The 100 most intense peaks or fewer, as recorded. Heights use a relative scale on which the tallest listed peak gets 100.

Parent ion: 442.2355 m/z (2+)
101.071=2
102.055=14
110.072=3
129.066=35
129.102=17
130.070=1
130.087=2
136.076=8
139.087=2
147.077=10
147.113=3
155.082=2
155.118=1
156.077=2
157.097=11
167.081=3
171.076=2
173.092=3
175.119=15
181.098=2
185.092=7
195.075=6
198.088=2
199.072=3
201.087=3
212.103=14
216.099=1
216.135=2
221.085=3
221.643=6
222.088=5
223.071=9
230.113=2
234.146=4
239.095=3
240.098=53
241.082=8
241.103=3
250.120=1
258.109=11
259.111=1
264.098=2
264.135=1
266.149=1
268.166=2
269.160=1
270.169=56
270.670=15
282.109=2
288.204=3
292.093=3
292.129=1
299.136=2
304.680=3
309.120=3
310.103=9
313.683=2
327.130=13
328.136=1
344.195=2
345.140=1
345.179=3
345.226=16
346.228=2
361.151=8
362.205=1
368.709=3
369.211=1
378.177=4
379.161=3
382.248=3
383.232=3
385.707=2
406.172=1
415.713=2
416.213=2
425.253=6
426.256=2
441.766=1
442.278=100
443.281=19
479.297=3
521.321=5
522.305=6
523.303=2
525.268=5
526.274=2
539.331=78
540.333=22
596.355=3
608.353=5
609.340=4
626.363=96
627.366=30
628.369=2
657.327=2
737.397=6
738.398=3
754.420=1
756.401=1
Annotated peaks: 101.07 immonium Q, 102.06 a(1), 155.08 internal PG, 157.10 internal SP-CO, 167.08 internal SP-H2O, 175.12 y(1), 185.09 internal SP, 198.09 internal QS-H2O, 216.10 internal QS, 221.64 y(4)^2, 230.11 a(2), 240.10 b(2)-H2O, 241.08 b(2)-NH3, 241.10 b(2)-H2O+i, 258.11 b(2), 259.11 b(2)+i, 268.17 internal PGL, 270.17 y(5)^2, 270.67 y(5)^2+i, 288.20 y(2), 304.68 y(6)-H2O^2, 313.68 y(6)^2, 327.13 b(3)-H2O, 328.14 b(3)-H2O+i, 345.14 b(3), 345.23 y(3), 346.23 y(3)+i, 368.71 y(7)-H2O^2, 369.21 y(7)-H2O^2+i, 425.25 y(4)-NH3, 426.26 y(4)-NH3+i, 522.31 y(5)-NH3, 539.33 y(5), 540.33 y(5)+i, 608.35 y(6)-H2O, 609.34 y(6)-NH3, 626.36 y(6), 627.37 y(6)+i, 628.37 y(6)+2i, 737.40 y(7)-NH3, 738.40 y(7)-NH3+i, 754.42 y(7)
Suggested sequence: EQSPPGLR
Assignment confidence: 99%
Other candidates: nothing close
Mods: none; Molecular formula: C37H62N12O13; Theoretical neutral mass: 882.4559 Da; Cleavages seen: 7 of 7; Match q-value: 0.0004; Observed mass: 882.456 Da; Order not fixed by the main ion series: none

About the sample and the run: Sample source (organism): Homo sapiens. The study assesses protamine isoforms and post-translational modifications in human sperm to find how they differ in infertile men with reduced sperm motility or low sperm count. Sperm from fertile normozoospermic men, infertile asthenozoospermic men and infertile oligoasthenoteratozoospermic men were analysed by top-down and bottom-up LC-MS. These bottom-up runs digest gel-isolated protamine bands with trypsin, chymotrypsin or elastase. Hypotonic sperm lysis, reduction/alkylation, HCl acid extraction and TCA precipitation of protamines; SDS-PAGE protamine 1/2 bands digested with trypsin, chymotrypsin or elastase; nanoLC C18 30 min gradient, Orbitrap Fusion Lumos data-dependent MS/MS. Sample conditions: material: sperm; extract: acid-extracted protamines, gel bands of protamine 1 and 2. enzyme=trypsin. Acquired on Orbitrap Fusion Lumos.